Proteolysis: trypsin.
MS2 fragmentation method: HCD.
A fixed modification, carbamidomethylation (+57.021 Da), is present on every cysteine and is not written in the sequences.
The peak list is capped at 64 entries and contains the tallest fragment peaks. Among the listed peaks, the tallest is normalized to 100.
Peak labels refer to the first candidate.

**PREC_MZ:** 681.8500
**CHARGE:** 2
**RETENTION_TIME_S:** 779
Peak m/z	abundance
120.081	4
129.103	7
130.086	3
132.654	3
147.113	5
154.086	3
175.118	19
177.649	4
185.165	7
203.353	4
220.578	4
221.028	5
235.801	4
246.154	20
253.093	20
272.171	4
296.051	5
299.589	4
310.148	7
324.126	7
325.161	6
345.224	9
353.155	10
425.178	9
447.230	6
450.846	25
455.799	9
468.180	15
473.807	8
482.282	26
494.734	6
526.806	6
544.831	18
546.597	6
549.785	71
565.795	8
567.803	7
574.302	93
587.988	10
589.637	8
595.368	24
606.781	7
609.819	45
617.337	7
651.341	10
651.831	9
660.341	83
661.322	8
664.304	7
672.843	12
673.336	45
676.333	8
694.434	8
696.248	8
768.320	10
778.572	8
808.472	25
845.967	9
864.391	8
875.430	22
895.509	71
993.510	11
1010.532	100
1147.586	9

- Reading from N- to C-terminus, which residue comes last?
  Arginine (R)

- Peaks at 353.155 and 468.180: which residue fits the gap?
  The peaks are 115.025 apart, matching aspartate (D) with residue mass 115.027.

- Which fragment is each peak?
  175.118 is y1; 246.154 is y2; 253.093 is internal HD; 324.126 is internal AHD; 325.161 is a3; 345.224 is y3; 353.155 is b3; 468.180 is b4; 482.282 is y4; 565.795 is y10-NH3^2+; 574.302 is y10^2+; 595.368 is y5; 609.819 is y11^2+; 672.843 is prec-H2O^2+; 673.336 is prec-NH3^2+; 694.434 is y6; 768.320 is b7; 808.472 is y7; 864.391 is b8-NH3; 895.509 is y8; 993.510 is y9-NH3; 1010.532 is y9; 1147.586 is y10

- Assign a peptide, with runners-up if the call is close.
  (+43.01)-TAHDSNVLHVAR
Chance of being right: 0.99

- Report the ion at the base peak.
  It is y9 at m/z 1010.532: the last 9 residues (DSNVLHVAR), charge 1+.